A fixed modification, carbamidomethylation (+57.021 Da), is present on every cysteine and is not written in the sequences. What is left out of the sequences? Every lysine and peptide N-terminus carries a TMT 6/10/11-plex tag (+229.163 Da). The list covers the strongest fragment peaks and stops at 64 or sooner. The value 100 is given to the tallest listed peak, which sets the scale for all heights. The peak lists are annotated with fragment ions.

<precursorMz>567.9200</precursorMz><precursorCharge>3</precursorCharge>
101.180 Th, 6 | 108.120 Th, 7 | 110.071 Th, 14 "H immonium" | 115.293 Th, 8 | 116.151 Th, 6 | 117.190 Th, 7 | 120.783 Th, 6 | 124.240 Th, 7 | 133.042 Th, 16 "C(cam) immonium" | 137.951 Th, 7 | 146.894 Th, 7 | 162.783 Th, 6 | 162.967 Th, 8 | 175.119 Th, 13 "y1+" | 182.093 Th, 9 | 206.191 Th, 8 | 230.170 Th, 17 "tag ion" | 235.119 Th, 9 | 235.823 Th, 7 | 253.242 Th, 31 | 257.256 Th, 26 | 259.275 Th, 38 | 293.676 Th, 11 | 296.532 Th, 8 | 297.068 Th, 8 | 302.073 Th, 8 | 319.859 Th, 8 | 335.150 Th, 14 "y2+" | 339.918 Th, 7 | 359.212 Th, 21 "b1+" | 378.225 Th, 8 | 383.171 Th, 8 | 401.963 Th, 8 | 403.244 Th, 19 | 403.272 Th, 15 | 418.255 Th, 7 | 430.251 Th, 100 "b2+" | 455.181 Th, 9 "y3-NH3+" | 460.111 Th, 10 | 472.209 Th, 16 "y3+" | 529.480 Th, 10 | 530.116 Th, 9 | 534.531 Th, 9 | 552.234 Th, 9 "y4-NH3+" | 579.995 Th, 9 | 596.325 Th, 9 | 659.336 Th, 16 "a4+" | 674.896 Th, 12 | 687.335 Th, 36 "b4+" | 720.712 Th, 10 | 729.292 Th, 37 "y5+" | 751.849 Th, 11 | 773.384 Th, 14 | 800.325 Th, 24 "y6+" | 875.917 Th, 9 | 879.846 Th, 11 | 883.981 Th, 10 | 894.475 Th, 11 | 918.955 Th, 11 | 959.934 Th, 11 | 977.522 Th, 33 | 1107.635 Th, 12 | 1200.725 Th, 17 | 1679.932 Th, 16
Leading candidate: EAPCNTACPHCR
Estimated probability: 99%
Mods: only the fixed ones; Monoisotopic mass: 1700.7384 Da; Precursor mass error: -0.1 ppm; Explained intensity: 38%; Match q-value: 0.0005; Residues whose order the peaks leave open: P3-C4, N5-T6, C8-P9

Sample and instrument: Source organism: Mytilus galloprovincialis. Mediterranean mussels were exposed for 7 and 28 days to seawater (control), an acetone solvent control, or 10 µg/L of the flame retardant TDCPP, and their gill proteomes were compared. Gill protein pools from the six treatments were labelled with TMT 6-plex, with one pool per treatment in each of three multiplexed experiments. Each experiment was split into eight high-pH reversed-phase fractions. Conditions of this sample: run type: fraction series; material: gills; mixed conditions: control, solvent control (acetone) and TDCPP 10 µg/L at 7 and 28 days; extract: high pH reversed-phase peptide fraction; fraction: fraction 3. The peptides come from proteins digested with trypsin. The instrument was LTQ Orbitrap Elite.